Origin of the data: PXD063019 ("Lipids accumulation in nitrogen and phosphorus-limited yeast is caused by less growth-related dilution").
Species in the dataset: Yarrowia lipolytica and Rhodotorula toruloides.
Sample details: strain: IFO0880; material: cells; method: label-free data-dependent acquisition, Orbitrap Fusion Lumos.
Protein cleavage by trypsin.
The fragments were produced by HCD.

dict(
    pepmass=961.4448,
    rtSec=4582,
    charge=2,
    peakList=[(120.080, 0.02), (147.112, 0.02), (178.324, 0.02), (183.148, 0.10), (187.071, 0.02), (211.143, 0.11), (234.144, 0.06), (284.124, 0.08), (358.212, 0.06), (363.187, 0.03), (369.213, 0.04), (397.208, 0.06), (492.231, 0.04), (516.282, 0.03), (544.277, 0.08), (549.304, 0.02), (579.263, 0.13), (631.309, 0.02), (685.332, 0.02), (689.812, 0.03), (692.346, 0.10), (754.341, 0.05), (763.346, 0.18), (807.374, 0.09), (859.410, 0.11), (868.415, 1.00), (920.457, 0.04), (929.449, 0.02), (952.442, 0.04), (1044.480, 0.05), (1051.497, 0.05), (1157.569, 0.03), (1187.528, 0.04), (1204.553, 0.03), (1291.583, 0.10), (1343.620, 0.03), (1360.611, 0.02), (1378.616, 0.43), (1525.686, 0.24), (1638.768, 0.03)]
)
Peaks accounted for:
- y1, 147.11
- y2, 234.14
- y3, 363.19
- y4, 492.23
- y5, 579.26
- y6, 692.35
- y7, 807.37
- y8, 920.46
- y10, 1204.55
- y11, 1291.58
- y12, 1378.62
- y12^2, 689.81
- y13, 1525.69
- y13^2, 763.35
- y14, 1638.77
- y15^2, 868.42
- b2, 187.07
- b3, 284.12
- b4, 397.21
- b5, 544.28
- b6, 631.31
- b12, 1343.62
- y10-17, 1187.53
- y12-18, 1360.61
- y13-18^2, 754.34
- y15-18^2, 859.41
- a4, 369.21
- a5, 516.28
- precursor-64^2, 929.45
- precursor-18^2, 952.44
- PL-28 internal, 183.15
- PL internal, 211.14
- PLF internal, 358.21
- imm. F, 120.08
Shortlist:
#1 GEPLFSSHM(ox)LDLSEESK - 98%
Mods: oxidation on M9
Formula: C82H128N20O31S
Share of listed intensity explained: 95%
Bonds covered: 14 of 16
Measured neutral mass: 1920.875 Da